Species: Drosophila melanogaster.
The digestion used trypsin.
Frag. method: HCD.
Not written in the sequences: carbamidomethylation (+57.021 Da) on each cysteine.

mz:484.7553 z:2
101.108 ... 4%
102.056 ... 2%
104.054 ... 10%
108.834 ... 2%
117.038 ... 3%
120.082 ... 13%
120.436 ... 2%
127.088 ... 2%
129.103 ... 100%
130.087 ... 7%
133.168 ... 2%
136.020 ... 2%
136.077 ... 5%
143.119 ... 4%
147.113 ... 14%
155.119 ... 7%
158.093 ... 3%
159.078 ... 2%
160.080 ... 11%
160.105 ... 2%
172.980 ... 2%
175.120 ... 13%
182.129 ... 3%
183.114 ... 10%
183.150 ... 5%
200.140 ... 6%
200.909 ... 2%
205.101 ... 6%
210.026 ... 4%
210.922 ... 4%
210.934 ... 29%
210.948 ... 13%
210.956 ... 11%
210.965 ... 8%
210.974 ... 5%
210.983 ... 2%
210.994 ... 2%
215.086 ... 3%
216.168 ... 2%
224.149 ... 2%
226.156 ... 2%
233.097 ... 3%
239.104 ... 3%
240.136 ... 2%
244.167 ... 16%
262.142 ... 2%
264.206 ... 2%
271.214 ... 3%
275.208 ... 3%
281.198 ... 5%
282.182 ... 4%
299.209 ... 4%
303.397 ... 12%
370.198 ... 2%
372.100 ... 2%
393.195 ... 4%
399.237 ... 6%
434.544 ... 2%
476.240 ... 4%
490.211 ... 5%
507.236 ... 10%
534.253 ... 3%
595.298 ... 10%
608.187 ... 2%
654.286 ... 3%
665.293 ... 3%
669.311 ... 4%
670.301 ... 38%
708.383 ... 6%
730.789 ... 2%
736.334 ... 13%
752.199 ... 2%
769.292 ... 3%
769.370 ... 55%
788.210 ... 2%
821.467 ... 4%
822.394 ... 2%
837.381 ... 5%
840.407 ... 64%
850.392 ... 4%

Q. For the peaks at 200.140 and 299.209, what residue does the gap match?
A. Gap of 99.069 observed, consistent with residue mass 99.068 for valine (V).

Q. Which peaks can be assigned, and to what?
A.
175.120 → y1
393.195 → y3
507.236 → y4
670.301 → y5
769.370 → y6
840.407 → y7
200.140 → b2
299.209 → b3
158.093 → y1-NH3
490.211 → y4-NH3
822.394 → y7-H2O
182.129 → b2-H2O
183.114 → b2-NH3
281.198 → b3-H2O
282.182 → b3-NH3
101.108 → a1
271.214 → a3
476.240 → prec-NH3^2
104.054 → imm M
136.077 → imm Y

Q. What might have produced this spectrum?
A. {"KAVYNSMR": 0.99}